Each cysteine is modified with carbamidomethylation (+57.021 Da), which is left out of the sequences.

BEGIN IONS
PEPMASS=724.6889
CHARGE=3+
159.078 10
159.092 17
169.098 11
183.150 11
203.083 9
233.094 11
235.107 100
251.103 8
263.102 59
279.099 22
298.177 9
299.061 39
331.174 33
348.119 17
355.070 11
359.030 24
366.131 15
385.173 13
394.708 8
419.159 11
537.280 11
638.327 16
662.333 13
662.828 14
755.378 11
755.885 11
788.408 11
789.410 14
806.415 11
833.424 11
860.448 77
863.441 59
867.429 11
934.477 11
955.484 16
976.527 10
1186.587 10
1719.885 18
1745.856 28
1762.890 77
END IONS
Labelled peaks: none
Suggested sequence: no confident match

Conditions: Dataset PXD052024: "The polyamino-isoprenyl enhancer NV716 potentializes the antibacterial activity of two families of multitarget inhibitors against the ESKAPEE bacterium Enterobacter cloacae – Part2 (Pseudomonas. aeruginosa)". Sample source (organism): Pseudomonas aeruginosa BWHPSA046. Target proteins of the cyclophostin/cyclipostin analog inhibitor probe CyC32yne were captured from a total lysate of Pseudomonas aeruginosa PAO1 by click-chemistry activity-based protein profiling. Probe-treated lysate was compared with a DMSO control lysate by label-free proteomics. Sample conditions: strain: PAO1; material: total cell lysate; extract: streptavidin enrichment of desthiobiotin-clicked proteins. The sample was digested using trypsin. Instrument for these spectra: Q Exactive Plus. Fragment peaks have been charge-reduced to 1+ wherever their charge could be determined.